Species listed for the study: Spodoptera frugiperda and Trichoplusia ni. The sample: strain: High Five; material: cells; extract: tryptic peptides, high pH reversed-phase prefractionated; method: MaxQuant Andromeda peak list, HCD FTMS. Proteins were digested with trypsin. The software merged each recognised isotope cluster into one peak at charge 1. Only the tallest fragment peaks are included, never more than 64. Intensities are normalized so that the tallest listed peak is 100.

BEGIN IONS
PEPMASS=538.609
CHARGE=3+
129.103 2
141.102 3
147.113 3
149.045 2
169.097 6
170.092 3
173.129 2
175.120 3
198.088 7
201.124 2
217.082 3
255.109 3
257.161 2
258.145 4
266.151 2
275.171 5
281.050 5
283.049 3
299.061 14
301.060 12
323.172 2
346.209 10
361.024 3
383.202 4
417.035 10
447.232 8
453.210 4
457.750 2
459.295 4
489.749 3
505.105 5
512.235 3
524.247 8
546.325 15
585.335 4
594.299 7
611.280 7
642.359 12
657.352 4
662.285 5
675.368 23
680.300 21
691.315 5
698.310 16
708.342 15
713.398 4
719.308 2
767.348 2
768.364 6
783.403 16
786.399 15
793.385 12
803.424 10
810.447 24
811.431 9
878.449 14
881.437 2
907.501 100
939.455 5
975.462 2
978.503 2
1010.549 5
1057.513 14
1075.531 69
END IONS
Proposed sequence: SEVHASSLQESLAQK
Posterior probability: 0.99
Modified residues: none | Theoretical neutral mass: 1612.8057 Da | Intensity explained: 29% | Bonds covered: 12 of 14 | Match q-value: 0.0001
Peak annotations: 147.113 = y1 | 275.171 = y2 | 346.209 = y3 | 459.295 = y4 | 546.325 = y5 | 675.368 = y6 | 803.424 = y7 | 217.082 = b2 | 453.210 = b4 | 524.247 = b5 | 611.280 = b6 | 698.310 = b7 | 939.455 = b9 | 129.103 = y1-18 | 257.161 = y2-18 | 258.145 = y2-17 | 657.352 = y6-18 | 786.399 = y7-17 | 680.300 = b7-18 | 793.385 = b8-18